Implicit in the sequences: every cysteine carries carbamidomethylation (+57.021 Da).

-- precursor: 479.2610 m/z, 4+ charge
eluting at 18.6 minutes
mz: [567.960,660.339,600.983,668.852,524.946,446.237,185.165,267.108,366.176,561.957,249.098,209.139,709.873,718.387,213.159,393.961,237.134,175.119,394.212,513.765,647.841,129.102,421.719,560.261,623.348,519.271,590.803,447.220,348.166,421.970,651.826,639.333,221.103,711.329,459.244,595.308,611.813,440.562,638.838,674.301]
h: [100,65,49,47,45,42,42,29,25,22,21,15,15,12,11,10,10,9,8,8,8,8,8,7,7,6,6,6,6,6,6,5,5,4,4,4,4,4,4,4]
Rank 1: LVEHVPGRPVRNPQCR - 0.99
Modified residues: only the fixed ones; Elemental formula: C81H136N30O22S; Explained intensity: 84%; Backbone bonds with an ion: 9 of 15; Neutral mass: 1913.015 Da; Residues the ladder does not order: P6-R8, P9-R11, P13-C15
Marked peaks: 175.119 = y1 | 560.261 = y4 | 674.301 = y5 | 513.765 = y8 2+ | 668.852 = y11 2+ | 446.237 = y11 3+ | 718.387 = y12 2+ | 524.946 = y13 3+ | 393.961 = y13 4+ | 567.960 = y14 3+ | 600.983 = y15 3+ | 213.159 = b2 | 611.813 = y10-NH3 2+ | 660.339 = y11-NH3 2+ | 709.873 = y12-NH3 2+ | 185.165 = a2 | 209.139 = internal-HV-CO | 237.134 = internal-HV | 249.098 = internal-EH-H2O | 267.108 = internal-EH | 348.166 = internal-VEH-H2O | 366.176 = internal-VEH | 394.212 = y13 4+ M+1

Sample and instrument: Sample organism: Homo sapiens. Protein digestion was performed with trypsin. The spectra were recorded with HCD fragmentation.